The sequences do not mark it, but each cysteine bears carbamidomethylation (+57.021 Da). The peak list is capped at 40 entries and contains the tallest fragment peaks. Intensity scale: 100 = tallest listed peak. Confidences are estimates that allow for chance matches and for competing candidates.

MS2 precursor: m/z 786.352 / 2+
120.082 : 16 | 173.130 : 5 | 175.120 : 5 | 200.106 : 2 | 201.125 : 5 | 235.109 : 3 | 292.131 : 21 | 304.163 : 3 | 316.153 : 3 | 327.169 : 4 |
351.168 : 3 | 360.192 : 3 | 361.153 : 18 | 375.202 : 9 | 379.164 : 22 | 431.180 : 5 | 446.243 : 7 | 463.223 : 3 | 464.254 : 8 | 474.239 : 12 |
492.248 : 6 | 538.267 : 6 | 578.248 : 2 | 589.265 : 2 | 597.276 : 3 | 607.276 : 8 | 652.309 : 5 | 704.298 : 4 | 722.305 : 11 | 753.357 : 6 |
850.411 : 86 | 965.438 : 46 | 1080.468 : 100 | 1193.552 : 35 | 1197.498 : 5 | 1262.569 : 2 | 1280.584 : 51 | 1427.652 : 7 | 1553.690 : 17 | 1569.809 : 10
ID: SGFSLDDPTNYAER
Confidence in the match: 0.99
PTMs: none; Matched intensity: 91%; Backbone bonds with an ion: 12 of 13; Protein match: Heat shock protein 90 (HSP-90, Q8I8Z4); Position in protein: 633-646; Cleavage: one end was not made by the enzyme
Identified fragments: [(120.082, "Imm-F"), (173.130, "int SL-CO"), (175.120, "y1"), (201.125, "int SL"), (235.109, "int FS"), (292.131, "b3"), (304.163, "y2"), (316.153, "int SLD"), (351.168, "a4"), (361.153, "b4-H2O"), (375.202, "y3"), (379.164, "b4"), (431.180, "int SLDD"), (463.223, "int FSLD"), (464.254, "a5"), (474.239, "b5-H2O"), (492.248, "b5"), (538.267, "y4"), (589.265, "b6-H2O"), (597.276, "y10^2"), (607.276, "b6"), (652.309, "y5"), (704.298, "b7-H2O"), (722.305, "b7"), (753.357, "y6"), (850.411, "y7"), (965.438, "y8"), (1080.468, "y9"), (1193.552, "y10"), (1262.569, "y11-H2O"), (1280.584, "y11"), (1427.652, "y12")]

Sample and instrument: The specimen is from Diplonema papillatum. Conditions of this sample: strain: ATCC 50162; material: cells; medium: ocean salt medium with 1% horse serum and 0.04% yeast extract; time: late exponential phase. Enzyme used for proteolysis: trypsin. MS used: LTQ Orbitrap Elite. These are deconvoluted peaks, so an ion of higher charge, the precursor included, can appear at its 1+ m/z.